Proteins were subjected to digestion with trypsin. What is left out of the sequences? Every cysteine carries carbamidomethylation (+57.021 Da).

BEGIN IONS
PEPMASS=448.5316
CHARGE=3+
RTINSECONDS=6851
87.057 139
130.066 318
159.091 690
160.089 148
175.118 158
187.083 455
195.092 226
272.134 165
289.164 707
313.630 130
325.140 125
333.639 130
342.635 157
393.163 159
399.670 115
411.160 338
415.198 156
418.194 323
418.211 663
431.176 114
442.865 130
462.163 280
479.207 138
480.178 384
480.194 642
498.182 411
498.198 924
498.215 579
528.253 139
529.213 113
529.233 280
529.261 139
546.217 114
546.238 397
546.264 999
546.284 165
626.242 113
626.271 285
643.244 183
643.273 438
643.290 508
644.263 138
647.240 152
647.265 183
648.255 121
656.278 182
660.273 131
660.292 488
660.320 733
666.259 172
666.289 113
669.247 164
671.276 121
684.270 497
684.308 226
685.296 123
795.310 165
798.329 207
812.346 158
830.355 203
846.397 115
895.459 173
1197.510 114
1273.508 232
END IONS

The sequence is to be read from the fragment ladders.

The uncharged mass of the precursor at m/z 448.5316 (3+) is 1342.573 Da.

y series, reading in from the C-terminus, initial value water plus a proton (19.018):
y1 175.118: +156.100 = R
y2 289.164: +114.046 = N
y3 418.211: +129.047 = E
y4 546.264: +128.053 = Q
y5 660.292: +114.028 = N
From: last y ion; to: whole peptide (MH+); difference: 683.29 = unidentified residues

The b ions, taken from the N-terminus, build up from a proton (1.007):
b2 195.092: +194.085 = a gap consistent with G + H
b4 411.160: +216.068 = a gap consistent with D + T, or E + S
b5 498.198: +87.038 = S
b6 684.270: +186.072 = W
b7 798.329: +114.059 = N

These steps get as far as [gap 194.085][gap 216.068]SWNQENR, leaving the gaps open.

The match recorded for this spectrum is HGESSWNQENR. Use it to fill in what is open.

194.085 = HG (calculated 194.080)
216.068 = ES (calculated 216.075)
The peptide's calculated mass is 1342.565 Da.

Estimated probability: 0.99
Annotated peaks:
m/z 175.118: y1
m/z 289.164: y2
m/z 418.211: y3
m/z 546.264: y4
m/z 660.292: y5
m/z 846.397: y6
m/z 195.092: b2
m/z 411.160: b4
m/z 498.198: b5
m/z 684.270: b6
m/z 342.635: b6++
m/z 798.329: b7
m/z 399.670: b7++
m/z 272.134: y2-NH3
m/z 528.253: y4-H2O
m/z 529.233: y4-NH3
m/z 643.273: y5-NH3
m/z 415.198: y6-NH3++
m/z 393.163: b4-H2O
m/z 480.178: b5-H2O
m/z 666.259: b6-H2O
m/z 333.639: b6-H2O++
m/z 656.278: a6
m/z 442.865: precursor-NH3+++
m/z 87.057: imm. N
m/z 159.091: imm. W